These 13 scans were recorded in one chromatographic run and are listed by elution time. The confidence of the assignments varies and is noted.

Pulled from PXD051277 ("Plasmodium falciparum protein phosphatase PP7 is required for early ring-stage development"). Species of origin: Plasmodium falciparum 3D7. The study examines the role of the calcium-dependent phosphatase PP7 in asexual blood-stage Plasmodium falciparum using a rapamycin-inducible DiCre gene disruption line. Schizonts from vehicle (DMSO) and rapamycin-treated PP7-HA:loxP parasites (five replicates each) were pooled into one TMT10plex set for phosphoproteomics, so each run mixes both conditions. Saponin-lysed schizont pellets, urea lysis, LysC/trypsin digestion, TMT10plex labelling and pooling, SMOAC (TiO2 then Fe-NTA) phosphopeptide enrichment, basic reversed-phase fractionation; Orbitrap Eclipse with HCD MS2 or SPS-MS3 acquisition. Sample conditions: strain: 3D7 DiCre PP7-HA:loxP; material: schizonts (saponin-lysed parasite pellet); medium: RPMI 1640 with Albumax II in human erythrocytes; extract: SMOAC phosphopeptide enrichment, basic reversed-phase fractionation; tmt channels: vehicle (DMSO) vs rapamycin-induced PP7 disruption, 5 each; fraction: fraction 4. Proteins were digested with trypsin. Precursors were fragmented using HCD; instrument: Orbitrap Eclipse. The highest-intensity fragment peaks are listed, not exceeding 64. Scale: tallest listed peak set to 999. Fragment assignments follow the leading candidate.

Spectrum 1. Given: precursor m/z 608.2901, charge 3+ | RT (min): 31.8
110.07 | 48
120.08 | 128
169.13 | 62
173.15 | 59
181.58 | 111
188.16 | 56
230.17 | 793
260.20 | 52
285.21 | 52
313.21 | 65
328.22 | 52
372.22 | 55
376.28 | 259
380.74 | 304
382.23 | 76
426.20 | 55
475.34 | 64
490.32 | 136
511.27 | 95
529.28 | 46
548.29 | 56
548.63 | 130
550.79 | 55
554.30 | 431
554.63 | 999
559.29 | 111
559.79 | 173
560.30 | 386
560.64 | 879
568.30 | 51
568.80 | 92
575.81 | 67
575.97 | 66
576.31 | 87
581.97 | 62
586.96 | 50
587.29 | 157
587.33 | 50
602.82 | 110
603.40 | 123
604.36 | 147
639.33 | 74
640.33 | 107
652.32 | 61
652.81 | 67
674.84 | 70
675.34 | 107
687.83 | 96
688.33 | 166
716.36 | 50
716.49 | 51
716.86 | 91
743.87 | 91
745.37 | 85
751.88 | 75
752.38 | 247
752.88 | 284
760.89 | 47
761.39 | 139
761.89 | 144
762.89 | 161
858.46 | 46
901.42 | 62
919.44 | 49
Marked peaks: immonium F (120.08) | intact tag (230.17) | y4-NH3 2+ (372.22) | y1 (376.28) | y4 2+ (380.74) | y2 (490.32) | y7 2+ (575.81) | y7 2+ M+1 (576.31) | parent-CH4SO 3+ (586.96) | y3-NH3 (587.33) | y3 (604.36) | y8 2+ (640.33) | y9-H3PO4 2+ (674.84) | y9-H3PO4 2+ M+1 (675.34) | y5-NH3 (858.46)
Top candidate: [+229.1629]-M[+15.9949]S[+79.9663]EQFDRNNK[+229.1629] (strong, 90%)
Mods: a TMT 6/10/11-plex tag on the N-terminus, oxidation on M1, phosphorylation on S2 and a TMT 6/10/11-plex tag on K10 | Chemical formula: C67[13C]8H122N19[15N]2O27PS | Bonds covered: 6 of 9 | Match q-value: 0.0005 | From protein: GYF domain-containing protein (PF3D7_0604500, C6KSP3) | Order not fixed by the main ion series: M1-S2, Q4-D6

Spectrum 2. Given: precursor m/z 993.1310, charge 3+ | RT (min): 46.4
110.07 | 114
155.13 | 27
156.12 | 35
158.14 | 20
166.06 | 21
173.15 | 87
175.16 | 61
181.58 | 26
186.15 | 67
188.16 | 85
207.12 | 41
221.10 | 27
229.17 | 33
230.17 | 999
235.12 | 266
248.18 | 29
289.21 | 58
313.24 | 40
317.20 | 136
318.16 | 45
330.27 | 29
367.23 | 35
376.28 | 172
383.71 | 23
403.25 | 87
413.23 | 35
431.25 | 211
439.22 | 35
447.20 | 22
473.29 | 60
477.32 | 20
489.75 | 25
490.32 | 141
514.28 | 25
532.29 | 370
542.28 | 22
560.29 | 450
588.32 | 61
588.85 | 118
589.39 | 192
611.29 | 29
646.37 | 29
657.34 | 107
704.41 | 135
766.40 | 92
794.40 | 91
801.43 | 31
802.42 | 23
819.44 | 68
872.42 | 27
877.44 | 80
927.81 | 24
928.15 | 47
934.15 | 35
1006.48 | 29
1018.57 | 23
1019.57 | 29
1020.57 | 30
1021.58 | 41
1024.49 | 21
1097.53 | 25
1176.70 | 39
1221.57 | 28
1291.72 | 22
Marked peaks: immonium H (110.07) | int(PH-CO) (207.12) | intact tag (230.17) | int(PH) (235.12) | a1 (289.21) | b1 (317.20) | y1 (376.28) | a2 (403.25) | b2-H2O (413.23) | b2 (431.25) | b6-H3PO4 2+ (439.22) | y2-NH3 (473.29) | y2 (490.32) | a3 (532.29) | b3-H2O (542.28) | b3 (560.29) | int(DK[+229.1629]D) (588.32) | y6 2+ (588.85) | y3 (589.39) | b9-H3PO4 2+ (611.29) | y7 2+ (646.37) | b4 (657.34) | y4 (704.41) | a5 (766.40) | b5 (794.40) | y5-H2O (801.43) | y5-NH3 (802.42) | y5 (819.44) | b6-H3PO4 (877.44) | b7-H3PO4 (1006.48) | y6 (1176.70) | b9-H3PO4 (1221.57) | y7 (1291.72)
Top candidate: [+229.1629]-SNEPHT[+79.9663]ETNS[+79.9663]SIDK[+229.1629]DDVNK[+229.1629] (very weak, 30%); or [+229.1629]-SNEPHTET[+79.9663]NS[+79.9663]SIDK[+229.1629]DDVNK[+229.1629] (very weak, 20%); or [+229.1629]-SNEPHT[+79.9663]ETNSS[+79.9663]IDK[+229.1629]DDVNK[+229.1629] (very weak, 20%); or [+229.1629]-SNEPHTET[+79.9663]NSS[+79.9663]IDK[+229.1629]DDVNK[+229.1629] (very weak, 15%)
From protein: Multidrug resistance protein 2 (PF3D7_1447900, Q8IKZ6)

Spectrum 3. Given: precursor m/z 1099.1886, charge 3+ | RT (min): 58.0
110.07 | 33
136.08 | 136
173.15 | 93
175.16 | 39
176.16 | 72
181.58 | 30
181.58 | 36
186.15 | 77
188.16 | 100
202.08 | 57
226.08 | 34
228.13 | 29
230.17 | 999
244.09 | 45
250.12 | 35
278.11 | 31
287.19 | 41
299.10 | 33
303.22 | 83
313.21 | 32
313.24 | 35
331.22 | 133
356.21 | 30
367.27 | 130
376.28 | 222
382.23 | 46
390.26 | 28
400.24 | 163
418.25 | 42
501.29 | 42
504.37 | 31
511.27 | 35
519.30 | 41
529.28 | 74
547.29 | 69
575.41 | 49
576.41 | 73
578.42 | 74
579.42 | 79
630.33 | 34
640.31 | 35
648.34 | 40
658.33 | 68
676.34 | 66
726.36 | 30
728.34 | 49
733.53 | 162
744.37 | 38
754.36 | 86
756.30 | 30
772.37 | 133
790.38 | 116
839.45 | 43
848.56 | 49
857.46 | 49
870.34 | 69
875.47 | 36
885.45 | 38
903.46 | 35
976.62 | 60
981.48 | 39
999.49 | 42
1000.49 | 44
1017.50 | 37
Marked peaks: immonium Y (136.08) | int(NS) (202.08) | int(EN-H2O) (226.08) | int(NI) (228.13) | intact tag (230.17) | int(EN) (244.09) | a1 (303.22) | b1 (331.22) | y2 2+ (367.27) | y1 (376.28) | a2 (390.26) | b2-H2O (400.24) | b2 (418.25) | a3 (519.30) | b3-H2O (529.28) | b3 (547.29) | a4 (648.34) | b4-H2O (658.33) | b4 (676.34) | y2 (733.53) | b5-H2O (772.37) | b5 (790.38) | y3 (848.56) | a6 (875.47) | b6-H2O (885.45) | b6 (903.46) | y4 (976.62) | b7-H2O (999.49) | b7-H2O M+1 (1000.49) | b7 (1017.50)
Top candidate: [+229.1629]-TSEENINY[+79.9663]NSNNSNENSVQDK[+229.1629]K[+229.1629] (very weak, 25%); or [+229.1629]-TSEENINYNSNNSNENS[+79.9663]VQDK[+229.1629]K[+229.1629] (very weak, 20%); or [+229.1629]-TSEENINYNSNNS[+79.9663]NENSVQDK[+229.1629]K[+229.1629] (very weak, 20%); or [+229.1629]-TSEENINYNS[+79.9663]NNSNENSVQDK[+229.1629]K[+229.1629] (very weak, 20%)
From protein: RNA-binding protein musashi, putative (PF3D7_0916700, Q8I2Y5)

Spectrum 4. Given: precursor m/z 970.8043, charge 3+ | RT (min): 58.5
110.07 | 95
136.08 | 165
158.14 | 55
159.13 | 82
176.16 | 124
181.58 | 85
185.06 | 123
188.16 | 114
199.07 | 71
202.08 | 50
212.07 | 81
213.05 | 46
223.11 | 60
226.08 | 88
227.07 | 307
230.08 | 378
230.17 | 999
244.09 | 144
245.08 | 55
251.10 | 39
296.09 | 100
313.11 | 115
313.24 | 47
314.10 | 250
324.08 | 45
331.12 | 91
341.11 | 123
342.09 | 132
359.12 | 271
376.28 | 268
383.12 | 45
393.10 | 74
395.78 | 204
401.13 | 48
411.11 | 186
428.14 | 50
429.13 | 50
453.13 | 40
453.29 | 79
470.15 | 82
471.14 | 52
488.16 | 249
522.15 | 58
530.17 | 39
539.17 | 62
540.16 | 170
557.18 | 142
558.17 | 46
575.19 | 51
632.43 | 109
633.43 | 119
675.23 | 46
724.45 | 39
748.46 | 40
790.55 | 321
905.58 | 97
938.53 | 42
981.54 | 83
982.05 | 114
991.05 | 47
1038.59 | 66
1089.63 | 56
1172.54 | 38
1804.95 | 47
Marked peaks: immonium Y (136.08) | b2-H2O (227.07) | intact tag (230.17) | b2 (245.08) | a3 (331.12) | b3-H2O (341.11) | b3-NH3 (342.09) | b3 (359.12) | y1 (376.28) | y3 2+ (395.78) | y4 2+ (453.29) | b4-H2O (470.15) | b4-NH3 (471.14) | b4 (488.16) | b5-H2O (557.18) | b5-NH3 (558.17) | b5 (575.19) | y3 (790.55) | y4 (905.58) | y12-H3PO4 2+ (981.54) | y12-H3PO4 2+ M+1 (982.05) | y6-H3PO4 (1089.63)
Top candidate: [+42.0106]-SDNESYISAENNK[+229.1629]S[+79.9663]DDGK[+229.1629]K[+229.1629] (moderate, 75%); or [+42.0106]-SDNESYIS[+79.9663]AENNK[+229.1629]SDDGK[+229.1629]K[+229.1629] (very weak, 20%)
From protein: CRAL/TRIO domain-containing protein, putative (PF3D7_0920700, Q8I2U6)

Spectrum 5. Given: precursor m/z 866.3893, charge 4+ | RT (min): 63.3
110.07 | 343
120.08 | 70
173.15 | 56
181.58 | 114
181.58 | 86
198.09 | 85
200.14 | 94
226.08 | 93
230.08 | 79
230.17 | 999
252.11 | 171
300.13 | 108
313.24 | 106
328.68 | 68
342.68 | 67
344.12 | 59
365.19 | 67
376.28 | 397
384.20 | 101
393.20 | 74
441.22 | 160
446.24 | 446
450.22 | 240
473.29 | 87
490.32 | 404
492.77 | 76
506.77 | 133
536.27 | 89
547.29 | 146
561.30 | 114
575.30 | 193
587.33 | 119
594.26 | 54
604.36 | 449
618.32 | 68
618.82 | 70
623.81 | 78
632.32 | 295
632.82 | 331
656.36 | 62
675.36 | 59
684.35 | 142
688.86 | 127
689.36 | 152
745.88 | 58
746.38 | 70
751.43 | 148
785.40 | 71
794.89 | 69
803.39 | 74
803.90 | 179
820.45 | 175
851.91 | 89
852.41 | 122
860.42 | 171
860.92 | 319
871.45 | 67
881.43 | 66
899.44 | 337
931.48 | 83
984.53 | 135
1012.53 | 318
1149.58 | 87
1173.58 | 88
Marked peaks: immonium H (110.07) | immonium F (120.08) | int(ND) (230.08) | intact tag (230.17) | int(HN) (252.11) | b4 2+ (342.68) | int(NDN) (344.12) | int(NIH) (365.19) | y1 (376.28) | b5-H2O 2+ (384.20) | b5 2+ (393.20) | b6-H2O 2+ (441.22) | b2 (446.24) | b6 2+ (450.22) | y2-NH3 (473.29) | y2 (490.32) | b7 2+ (506.77) | b3 (547.29) | b8 2+ (575.30) | y3-NH3 (587.33) | y3 (604.36) | b9-NH3 2+ (623.81) | b9 2+ (632.32) | b9 2+ M+1 (632.82) | a4 (656.36) | b4 (684.35) | b10 2+ (688.86) | b10 2+ M+1 (689.36) | b11 2+ (745.88) | b11 2+ M+1 (746.38) | y4 (751.43) | b5 (785.40) | b12-NH3 2+ (794.89) | b12 2+ (803.39) | y5-H3PO4 (820.45) | b13-NH3 2+ (851.91) | b13-NH3 2+ M+1 (852.41) | b13 2+ (860.42) | b13 2+ M+1 (860.92) | a6 (871.45) | b6-H2O (881.43) | b6 (899.44) | a7 (984.53) | b7 (1012.53) | b8 (1149.58)
Top candidate: [+229.1629]-TDTHTNIHNINDNIENS[+79.9663]SSQS[+79.9663]FNNK[+229.1629] (very weak, 35%); or [+229.1629]-TDTHTNIHNINDNIENSS[+79.9663]SQS[+79.9663]FNNK[+229.1629] (very weak, 30%); or [+229.1629]-TDTHTNIHNINDNIENSSS[+79.9663]QS[+79.9663]FNNK[+229.1629] (very weak, 25%)
From protein: Protein CAF40, putative (PF3D7_0507600, Q8I427)

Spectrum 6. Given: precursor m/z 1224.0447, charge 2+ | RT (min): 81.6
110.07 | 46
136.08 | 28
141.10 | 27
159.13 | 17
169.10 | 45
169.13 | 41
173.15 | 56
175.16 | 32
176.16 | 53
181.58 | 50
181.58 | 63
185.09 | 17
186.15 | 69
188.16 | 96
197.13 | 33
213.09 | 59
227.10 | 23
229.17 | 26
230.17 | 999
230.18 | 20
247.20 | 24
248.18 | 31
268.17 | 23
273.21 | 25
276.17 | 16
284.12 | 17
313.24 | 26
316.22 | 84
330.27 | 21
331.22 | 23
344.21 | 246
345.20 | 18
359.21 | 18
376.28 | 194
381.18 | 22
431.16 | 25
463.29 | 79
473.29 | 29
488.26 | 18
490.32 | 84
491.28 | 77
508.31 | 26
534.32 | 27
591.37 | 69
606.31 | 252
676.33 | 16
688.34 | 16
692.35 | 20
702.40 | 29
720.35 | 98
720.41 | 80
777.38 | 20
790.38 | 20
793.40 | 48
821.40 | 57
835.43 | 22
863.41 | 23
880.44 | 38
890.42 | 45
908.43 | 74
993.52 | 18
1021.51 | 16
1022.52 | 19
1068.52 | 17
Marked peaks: immonium Y (136.08) | intact tag (230.17) | a1 (316.22) | b1 (344.21) | y1 (376.28) | a2 (463.29) | y2-NH3 (473.29) | y2 (490.32) | b2 (491.28) | y3 (591.37) | b3 (606.31) | a4 (692.35) | y4-H2O (702.40) | b4 (720.35) | y4 (720.41) | a5 (793.40) | b5 (821.40) | y5 (835.43) | a6 (880.44) | b6-H2O (890.42) | b6 (908.43) | a7 (993.52) | b7 (1021.51) | b7 M+1 (1022.52)
Top candidate: [+229.1629]-NFDNTSIC[+57.0215]TS[+79.9663]YDETNK[+229.1629] (weak, 45%); or [+229.1629]-NFDNTSIC[+57.0215]T[+79.9663]SYDETNK[+229.1629] (very weak, 30%); or [+229.1629]-NFDNTSIC[+57.0215]TSY[+79.9663]DETNK[+229.1629] (very weak, 20%)
From protein: Ankyrin-repeat protein, putative (PF3D7_0627100, C6KTA7)

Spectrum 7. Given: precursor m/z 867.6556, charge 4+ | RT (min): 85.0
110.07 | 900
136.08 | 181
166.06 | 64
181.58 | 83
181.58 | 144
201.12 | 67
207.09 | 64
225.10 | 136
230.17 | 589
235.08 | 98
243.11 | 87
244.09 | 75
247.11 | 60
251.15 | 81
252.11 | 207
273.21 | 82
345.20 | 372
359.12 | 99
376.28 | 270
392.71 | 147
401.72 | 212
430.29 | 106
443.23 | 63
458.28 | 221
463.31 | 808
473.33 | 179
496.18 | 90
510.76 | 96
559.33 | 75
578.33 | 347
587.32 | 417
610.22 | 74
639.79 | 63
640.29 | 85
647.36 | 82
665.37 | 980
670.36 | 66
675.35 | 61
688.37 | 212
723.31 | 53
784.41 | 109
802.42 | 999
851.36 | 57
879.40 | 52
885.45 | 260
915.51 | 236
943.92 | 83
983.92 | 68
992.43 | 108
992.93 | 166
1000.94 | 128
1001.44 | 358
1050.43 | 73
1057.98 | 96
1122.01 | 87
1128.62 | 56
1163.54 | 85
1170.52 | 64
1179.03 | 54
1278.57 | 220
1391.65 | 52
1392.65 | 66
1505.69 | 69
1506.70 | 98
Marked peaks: immonium H (110.07) | immonium Y (136.08) | int(HS-H2O) (207.09) | int(HS) (225.10) | intact tag (230.17) | int(QN) (243.11) | int(NE) (244.09) | int(IH) (251.15) | int(NH) (252.11) | b1 (345.20) | int(NED) (359.12) | y1 (376.28) | y5-H2O 2+ (392.71) | y5 2+ (401.72) | a2 (430.29) | b2 (458.28) | y2 (463.31) | int(HNED) (496.18) | a3 (559.33) | y3 (578.33) | b3 (587.32) | y4-H2O (647.36) | y4 (665.37) | b4-H2O (670.36) | b4 (688.37) | b5-H2O (784.41) | b5 (802.42) | b6-H3PO4 (885.45) | y6 (915.51) | b15-H3PO4 2+ (1000.94) | y8 (1128.62) | b8-H3PO4 (1163.54) | b9-H3PO4 (1278.57) | b10-H3PO4 (1391.65) | b10-H3PO4 M+1 (1392.65)
Top candidate: [+229.1629]-DIETNT[+79.9663]YDDINHNEDIQNVIHSDSK[+229.1629] (strong, 95%)
Mods: a TMT 6/10/11-plex tag on the N-terminus, phosphorylation on T6 and a TMT 6/10/11-plex tag on K25 | Chemical formula: C137[13C]8H226N37[15N]2O57P | Bonds covered: 12 of 24 | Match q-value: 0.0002 | From protein: Merozoite organizing protein (PF3D7_0917000, Q8I2Y3) | Order not fixed by the main ion series: T6-Q17, N18-V19

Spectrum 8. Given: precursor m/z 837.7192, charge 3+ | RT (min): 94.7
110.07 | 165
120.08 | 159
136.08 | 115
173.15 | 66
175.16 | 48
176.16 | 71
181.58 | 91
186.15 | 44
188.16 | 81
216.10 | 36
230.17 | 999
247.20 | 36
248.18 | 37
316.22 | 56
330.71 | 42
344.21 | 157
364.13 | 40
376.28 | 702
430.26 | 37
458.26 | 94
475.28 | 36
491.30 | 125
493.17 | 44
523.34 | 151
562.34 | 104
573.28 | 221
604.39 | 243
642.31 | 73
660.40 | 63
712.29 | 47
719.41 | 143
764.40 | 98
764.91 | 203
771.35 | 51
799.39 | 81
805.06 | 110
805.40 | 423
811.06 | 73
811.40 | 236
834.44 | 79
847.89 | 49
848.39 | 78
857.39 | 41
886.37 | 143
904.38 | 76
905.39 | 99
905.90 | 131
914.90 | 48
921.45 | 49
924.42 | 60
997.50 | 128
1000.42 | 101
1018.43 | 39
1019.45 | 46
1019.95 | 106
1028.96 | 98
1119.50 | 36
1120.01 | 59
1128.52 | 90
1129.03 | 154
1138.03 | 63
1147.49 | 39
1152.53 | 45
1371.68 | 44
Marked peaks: immonium F (120.08) | immonium Y (136.08) | intact tag (230.17) | a1 (316.22) | b1 (344.21) | y1 (376.28) | a2 (430.26) | b2 (458.26) | y2 (491.30) | b3 (573.28) | y3 (604.39) | b4-H3PO4 (642.31) | y4 (719.41) | y10 2+ (764.40) | b5-H3PO4 (771.35) | parent-H3PO4 3+ (805.06) | y5 (834.44) | b12-H3PO4 2+ (847.89) | b12-H3PO4 2+ M+1 (848.39) | b6-H3PO4 (886.37) | b13-H3PO4 2+ (905.39) | b13-H3PO4 2+ M+1 (905.90) | y6 (997.50) | b7-H3PO4 (1000.42) | b15-H3PO4 2+ (1019.45) | b15-H3PO4 2+ M+1 (1019.95) | b8-H3PO4 (1147.49)
Top candidate: [+229.1629]-NNDS[+79.9663]EDNFLRYDDIDK[+229.1629] (very strong, 99%)
Mods: a TMT 6/10/11-plex tag on the N-terminus, phosphorylation on S4 and a TMT 6/10/11-plex tag on K16 | Chemical formula: C98[13C]8H162N25[15N]2O41P | Bonds covered: 10 of 15 | From protein: SAYSvFN domain-containing protein, putative (PF3D7_0825300, Q8IB87) | Order not fixed by the main ion series: S4-D6, N7-R10

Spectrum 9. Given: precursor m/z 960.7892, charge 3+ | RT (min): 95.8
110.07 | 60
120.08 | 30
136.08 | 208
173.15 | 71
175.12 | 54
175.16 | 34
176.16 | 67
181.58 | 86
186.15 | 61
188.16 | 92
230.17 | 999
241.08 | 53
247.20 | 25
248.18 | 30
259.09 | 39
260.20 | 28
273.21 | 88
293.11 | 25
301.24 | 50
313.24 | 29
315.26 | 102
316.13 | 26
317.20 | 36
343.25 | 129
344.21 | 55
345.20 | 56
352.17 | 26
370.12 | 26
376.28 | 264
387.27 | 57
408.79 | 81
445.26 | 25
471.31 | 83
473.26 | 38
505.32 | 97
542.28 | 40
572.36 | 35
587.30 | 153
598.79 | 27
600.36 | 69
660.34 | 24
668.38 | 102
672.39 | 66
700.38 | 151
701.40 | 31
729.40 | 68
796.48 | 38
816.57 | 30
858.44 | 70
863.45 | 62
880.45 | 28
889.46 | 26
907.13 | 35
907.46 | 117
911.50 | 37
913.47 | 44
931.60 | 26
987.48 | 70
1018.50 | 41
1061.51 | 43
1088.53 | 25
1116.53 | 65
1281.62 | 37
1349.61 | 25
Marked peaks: immonium F (120.08) | immonium Y (136.08) | intact tag (230.17) | a1 (315.26) | b1 (343.25) | y1 (376.28) | b2 (471.31) | a3 (572.36) | b3 (600.36) | b4 (729.40) | y3-CH4SO (816.57) | b5 (858.44) | y4-CH4SO (931.60) | b6 (987.48) | a7 (1088.53) | b7 (1116.53)
Top candidate: [+229.1629]-LQEEEEEYSFY[+79.9663]EDM[+15.9949]K[+229.1629]K[+229.1629] (weak, 40%); or [+229.1629]-LQEEEEEYS[+79.9663]FYEDM[+15.9949]K[+229.1629]K[+229.1629] (weak, 40%); or [+229.1629]-LQEEEEEY[+79.9663]SFYEDM[+15.9949]K[+229.1629]K[+229.1629] (very weak, 20%)
From protein: TFIIS central domain-containing protein, putative (PF3D7_1127800, Q8II85)

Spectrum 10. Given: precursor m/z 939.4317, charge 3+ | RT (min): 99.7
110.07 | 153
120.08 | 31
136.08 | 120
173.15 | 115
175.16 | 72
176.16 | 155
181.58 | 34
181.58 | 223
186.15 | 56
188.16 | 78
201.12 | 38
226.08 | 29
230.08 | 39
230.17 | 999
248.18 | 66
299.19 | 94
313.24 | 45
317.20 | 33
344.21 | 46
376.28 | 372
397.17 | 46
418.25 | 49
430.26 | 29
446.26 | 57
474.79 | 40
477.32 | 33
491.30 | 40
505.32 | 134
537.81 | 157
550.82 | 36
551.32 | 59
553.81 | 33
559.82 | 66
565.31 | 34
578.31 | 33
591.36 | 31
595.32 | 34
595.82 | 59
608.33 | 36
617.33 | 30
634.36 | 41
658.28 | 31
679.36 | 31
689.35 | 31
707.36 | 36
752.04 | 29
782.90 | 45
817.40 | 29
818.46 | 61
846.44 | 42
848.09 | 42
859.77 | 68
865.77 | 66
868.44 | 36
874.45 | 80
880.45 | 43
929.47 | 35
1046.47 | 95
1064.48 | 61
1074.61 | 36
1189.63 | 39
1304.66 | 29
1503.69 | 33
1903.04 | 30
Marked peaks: immonium F (120.08) | intact tag (230.17) | y1 (376.28) | b1 (397.17) | y5 2+ (418.25) | b2-H3PO4 (446.26) | y6 2+ (474.79) | y2 (505.32) | y8-H3PO4 2+ (559.82) | y9-H3PO4 2+ (617.33) | b3 (658.28) | b4-H3PO4 (689.35) | b5-H3PO4 (817.40) | y5-NH3 (818.46) | b7-H3PO4 (1046.47)
Top candidate: [+229.1629]-S[+79.9663]FNEQNDILDDT[+79.9663]SLSSREK[+229.1629] (weak, 50%); or [+229.1629]-S[+79.9663]FNEQNDILDDTS[+79.9663]LSSREK[+229.1629] (weak, 45%)
From protein: AP-1 complex subunit gamma, putative (PF3D7_1455500, Q8IKS3)

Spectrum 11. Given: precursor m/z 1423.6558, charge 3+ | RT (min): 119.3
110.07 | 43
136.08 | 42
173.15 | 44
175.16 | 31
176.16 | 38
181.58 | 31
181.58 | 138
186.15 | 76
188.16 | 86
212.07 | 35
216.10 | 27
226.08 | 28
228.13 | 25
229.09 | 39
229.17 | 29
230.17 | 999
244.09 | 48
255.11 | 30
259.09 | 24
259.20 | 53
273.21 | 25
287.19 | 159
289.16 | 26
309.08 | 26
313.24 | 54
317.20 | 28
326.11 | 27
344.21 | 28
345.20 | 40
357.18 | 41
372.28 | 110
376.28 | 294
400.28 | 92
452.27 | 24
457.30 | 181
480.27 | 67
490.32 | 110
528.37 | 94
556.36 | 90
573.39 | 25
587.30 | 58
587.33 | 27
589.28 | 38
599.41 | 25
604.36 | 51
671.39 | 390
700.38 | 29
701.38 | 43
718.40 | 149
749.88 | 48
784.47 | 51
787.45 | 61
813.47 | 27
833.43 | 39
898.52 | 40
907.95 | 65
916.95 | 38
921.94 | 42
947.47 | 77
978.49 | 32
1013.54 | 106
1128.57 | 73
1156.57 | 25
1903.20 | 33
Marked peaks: int(TN) (216.10) | int(NE-H2O) (226.08) | int(IN) (228.13) | int(NN) (229.09) | intact tag (230.17) | int(NE) (244.09) | a1 (259.20) | b1 (287.19) | int(NEI) (357.18) | a2 (372.28) | y1 (376.28) | b2 (400.28) | b3 (457.30) | y2 (490.32) | a4 (528.37) | b4 (556.36) | y3-NH3 (587.33) | y3 (604.36) | b5 (671.39) | y4-NH3 (701.38) | y4 (718.40) | b12-H3PO4 2+ (749.88) | b6 (784.47) | y5 (833.43) | b7 (898.52) | b15-H3PO4 2+ (921.94) | y6 (947.47) | b16-H3PO4 2+ (978.49) | b8 (1013.54) | b9 (1128.57) | b19-H3PO4 2+ (1156.57)
Top candidate: [+229.1629]-GLGVDINDDRMT[+79.9663]TNEILNEINNNNNNDNDNNNK[+229.1629] (strong, 90%); or [+229.1629]-GLGVDINDDRMTT[+79.9663]NEILNEINNNNNNDNDNNNK[+229.1629] (very weak, 5%)
Mods: a TMT 6/10/11-plex tag on the N-terminus, phosphorylation on T12 and a TMT 6/10/11-plex tag on K33 | Chemical formula: C162[13C]8H277N52[15N]2O70PS | Bonds covered: 15 of 32 | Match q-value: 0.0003 | From protein: Merozoite organizing protein (PF3D7_0917000, Q8I2Y3) | Order not fixed by the main ion series: R10-D27

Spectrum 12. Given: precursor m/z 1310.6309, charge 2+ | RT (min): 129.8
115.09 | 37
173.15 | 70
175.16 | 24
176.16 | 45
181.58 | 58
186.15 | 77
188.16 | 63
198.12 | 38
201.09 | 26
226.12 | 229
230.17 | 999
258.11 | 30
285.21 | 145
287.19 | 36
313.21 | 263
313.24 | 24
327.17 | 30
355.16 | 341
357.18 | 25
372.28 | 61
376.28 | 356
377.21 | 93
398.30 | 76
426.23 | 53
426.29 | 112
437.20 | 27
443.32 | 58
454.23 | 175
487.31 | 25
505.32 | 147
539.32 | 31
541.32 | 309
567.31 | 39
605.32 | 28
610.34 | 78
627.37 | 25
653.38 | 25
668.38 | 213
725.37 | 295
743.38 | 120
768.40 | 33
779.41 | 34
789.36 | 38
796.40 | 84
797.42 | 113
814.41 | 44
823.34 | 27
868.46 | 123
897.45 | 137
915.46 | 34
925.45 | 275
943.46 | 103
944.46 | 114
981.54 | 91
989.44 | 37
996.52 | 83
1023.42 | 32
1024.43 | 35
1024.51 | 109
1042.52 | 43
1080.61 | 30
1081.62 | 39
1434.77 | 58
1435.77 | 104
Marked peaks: intact tag (230.17) | int(PQE) (355.16) | int(QEV) (357.18) | y1 (376.28) | b1 (377.21) | b2-CH4SO (426.29) | int(EVPQ) (454.23) | y2-H2O (487.31) | y2 (505.32) | b3-CH4SO (541.32) | int(PQEVL) (567.31) | b3 (605.32) | y3 (668.38) | y4-H2O (779.41) | b5-H3PO4 (789.36) | y4 (797.42) | b5-CH4SO (823.34) | y5 (868.46) | y6 (981.54) | b7-H3PO4 (989.44) | b7-CH4SO (1023.42) | b7-CH4SO M+1 (1024.43) | y7 (1080.61) | y7 M+1 (1081.62) | y10 (1434.77)
Top candidate: [+229.1629]-M[+15.9949]LDS[+79.9663]DAEVPQEVLAEYEK[+229.1629] (very strong, 99%)
Mods: a TMT 6/10/11-plex tag on the N-terminus, oxidation on M1, phosphorylation on S4 and a TMT 6/10/11-plex tag on K18 | Chemical formula: C105[13C]8H181N22[15N]2O42PS | Bonds covered: 10 of 17 | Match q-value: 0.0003 | From protein: Rho GTPase-activating protein, putative (PF3D7_1007200, Q8IJX0) | Order not fixed by the main ion series: L2-D3, S4-V8, P9-E11

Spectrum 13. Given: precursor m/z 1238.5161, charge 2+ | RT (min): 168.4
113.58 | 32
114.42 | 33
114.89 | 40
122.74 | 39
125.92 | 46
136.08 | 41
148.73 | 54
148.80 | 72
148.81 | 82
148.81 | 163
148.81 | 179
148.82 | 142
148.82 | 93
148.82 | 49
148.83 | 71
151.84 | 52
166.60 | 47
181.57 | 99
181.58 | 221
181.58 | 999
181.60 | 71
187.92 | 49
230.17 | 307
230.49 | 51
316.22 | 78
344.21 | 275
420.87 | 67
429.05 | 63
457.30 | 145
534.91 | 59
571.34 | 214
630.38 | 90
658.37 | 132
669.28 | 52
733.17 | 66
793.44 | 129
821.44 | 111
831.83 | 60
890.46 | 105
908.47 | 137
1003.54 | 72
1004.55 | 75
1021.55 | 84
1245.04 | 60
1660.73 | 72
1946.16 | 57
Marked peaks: immonium Y (136.08) | intact tag (230.17) | a1 (316.22) | b1 (344.21) | b2 (457.30) | b3 (571.34) | a4 (630.38) | b4 (658.37) | a5 (793.44) | b5 (821.44) | b6-H2O (890.46) | b6 (908.47) | b7-H2O (1003.54) | b7-H2O M+1 (1004.55) | b7 (1021.55)
Top candidate: [+229.1629]-NINSYSINS[+79.9663]NQS[+79.9663]M[+15.9949]DEELL (strong, 90%)
Mods: a TMT 6/10/11-plex tag on the N-terminus, phosphorylation on S9, phosphorylation on S12 and oxidation on M13 | Chemical formula: C93[13C]4H157N24[15N]O44P2S | Bonds covered: 7 of 17 | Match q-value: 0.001 | From protein: Coatomer subunit beta' (PF3D7_0905900, Q8I390) | Order not fixed by the main ion series: N8-L18